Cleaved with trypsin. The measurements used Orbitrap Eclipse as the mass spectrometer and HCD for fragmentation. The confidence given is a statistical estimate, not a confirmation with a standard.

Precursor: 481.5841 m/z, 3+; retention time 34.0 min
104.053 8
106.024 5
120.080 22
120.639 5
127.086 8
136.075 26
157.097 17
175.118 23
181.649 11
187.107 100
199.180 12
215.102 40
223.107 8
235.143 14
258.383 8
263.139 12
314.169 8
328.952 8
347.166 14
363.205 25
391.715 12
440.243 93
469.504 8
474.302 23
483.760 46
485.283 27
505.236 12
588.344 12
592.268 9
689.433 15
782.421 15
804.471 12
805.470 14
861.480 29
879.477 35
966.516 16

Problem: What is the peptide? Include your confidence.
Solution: DVVYSPGHNLSVR
Match confidence: 0.99
Lower-ranked matches: none

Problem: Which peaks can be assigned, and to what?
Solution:
175.118: y1 +R
474.302: y4 +LSV
588.344: y5 +N
363.205: y6++ +H
782.421: y7 +G
391.715: y7++
879.477: y8 +P
440.243: y8++
966.516: y9 +S
483.760: y9++
215.102: b2 +DV
314.169: b3 +V
187.107: a2
235.143: VY-CO internal
263.139: VY internal
136.075: Imm-Y

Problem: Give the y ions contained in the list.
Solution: y1, y4, y5, y6, y7, y8 and y9.

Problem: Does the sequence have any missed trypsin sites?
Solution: Zero missed sites.